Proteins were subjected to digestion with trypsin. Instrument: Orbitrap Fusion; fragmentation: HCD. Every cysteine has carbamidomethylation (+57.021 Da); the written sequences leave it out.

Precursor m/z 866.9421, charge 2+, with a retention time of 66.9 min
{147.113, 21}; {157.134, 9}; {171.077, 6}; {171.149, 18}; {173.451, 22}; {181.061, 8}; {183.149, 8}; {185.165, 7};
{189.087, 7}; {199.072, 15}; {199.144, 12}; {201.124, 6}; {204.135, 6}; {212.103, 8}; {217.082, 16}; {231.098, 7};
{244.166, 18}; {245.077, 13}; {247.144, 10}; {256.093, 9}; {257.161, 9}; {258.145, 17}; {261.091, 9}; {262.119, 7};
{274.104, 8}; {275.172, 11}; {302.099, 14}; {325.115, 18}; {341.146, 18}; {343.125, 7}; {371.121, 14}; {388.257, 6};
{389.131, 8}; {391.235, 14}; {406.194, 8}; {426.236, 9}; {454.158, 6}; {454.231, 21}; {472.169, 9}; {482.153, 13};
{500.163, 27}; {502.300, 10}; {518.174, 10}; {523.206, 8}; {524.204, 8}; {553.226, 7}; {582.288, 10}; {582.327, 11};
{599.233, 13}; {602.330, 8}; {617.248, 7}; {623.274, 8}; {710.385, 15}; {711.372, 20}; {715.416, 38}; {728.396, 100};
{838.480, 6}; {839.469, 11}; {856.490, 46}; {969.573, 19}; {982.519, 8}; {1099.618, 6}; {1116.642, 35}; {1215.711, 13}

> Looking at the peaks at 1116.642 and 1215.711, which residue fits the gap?
The spacing comes out at 99.069. That corresponds to valine (V), residue mass 99.068.

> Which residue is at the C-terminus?
K, lysine.

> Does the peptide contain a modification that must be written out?
Yep: deamidation on N4.

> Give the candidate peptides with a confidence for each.
ESGN[+0.9840]EVFIKPENLQK
Reliability: 0.99

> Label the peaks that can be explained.
y1 147.113
y2 275.172
y3 388.257
y4 502.300
y6 728.396
y7 856.490
y8 969.573
y9 1116.642
y10 1215.711
b2 217.082
b3 274.104
b4 389.131
b5 518.174
b6 617.248
y2-H2O 257.161
y2-NH3 258.145
y6-H2O 710.385
y6-NH3 711.372
y7-H2O 838.480
y7-NH3 839.469
y9-NH3 1099.618
b2-H2O 199.072
b3-H2O 256.093
b4-H2O 371.121
b5-H2O 500.163
b6-H2O 599.233
a2 189.087
internal-N[+0.9840]E 245.077
internal-VF 247.144
internal-GN[+0.9840]E 302.099
internal-PEN 341.146
internal-PENL 454.231
internal-PENLQ 582.288

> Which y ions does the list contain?
y1, y2, y3, y4, y6, y7, y8, y9 and y10.